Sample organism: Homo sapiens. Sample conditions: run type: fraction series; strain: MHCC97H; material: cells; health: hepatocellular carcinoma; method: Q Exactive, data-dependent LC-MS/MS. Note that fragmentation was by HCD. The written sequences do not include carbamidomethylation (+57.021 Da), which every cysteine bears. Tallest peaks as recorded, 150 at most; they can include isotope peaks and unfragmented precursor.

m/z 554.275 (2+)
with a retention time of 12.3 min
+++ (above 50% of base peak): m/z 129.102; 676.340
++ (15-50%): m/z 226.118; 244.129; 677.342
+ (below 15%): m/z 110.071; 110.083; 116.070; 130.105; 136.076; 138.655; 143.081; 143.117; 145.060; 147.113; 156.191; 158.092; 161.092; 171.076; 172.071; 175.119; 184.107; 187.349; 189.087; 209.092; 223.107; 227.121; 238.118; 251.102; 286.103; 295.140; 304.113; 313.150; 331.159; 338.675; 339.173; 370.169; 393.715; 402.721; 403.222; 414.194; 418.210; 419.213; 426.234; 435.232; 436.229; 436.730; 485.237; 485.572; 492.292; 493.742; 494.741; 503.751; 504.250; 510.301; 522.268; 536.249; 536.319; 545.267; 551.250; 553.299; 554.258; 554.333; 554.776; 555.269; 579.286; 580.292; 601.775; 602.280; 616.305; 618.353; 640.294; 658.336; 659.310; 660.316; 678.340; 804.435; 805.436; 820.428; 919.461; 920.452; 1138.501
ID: TSDKPGSPYR
Confidence in the match: 99%
Other contenders: nothing close
PTMs: none
Elemental formula: C47H74N14O17
Bonds covered: 8 of 9
Species: Homo sapiens
Order taken from the database: P8-Y9
Peak identities: y1 175.119, y3 435.232, y4 522.268, y5 579.286, y6 676.340, y6^2+ 338.675, y7 804.435, y7^2+ 402.721, y8 919.461, y9^2+ 503.751, b2 189.087, b3 304.113, y1-NH3 158.092, y3-NH3 418.210, y6-H2O 658.336, y6-NH3 659.310, y7-H2O^2+ 393.715, b2-H2O 171.076, b3-H2O 286.103, b4-H2O 414.194, a2 161.092, precursor-H2O^2+ 545.267, internal-GS 145.060, internal-DK 244.129, internal-SDK-H2O 313.150, internal-SDK 331.159, immonium Y 136.076, y7^2+ isotope 403.222, y3-NH3 isotope 419.213, y9^2+ isotope 504.250, y5 isotope 580.292, y6-NH3 isotope 660.316, y6 isotope 677.342, y6 2nd isotope 678.340, y7 isotope 805.436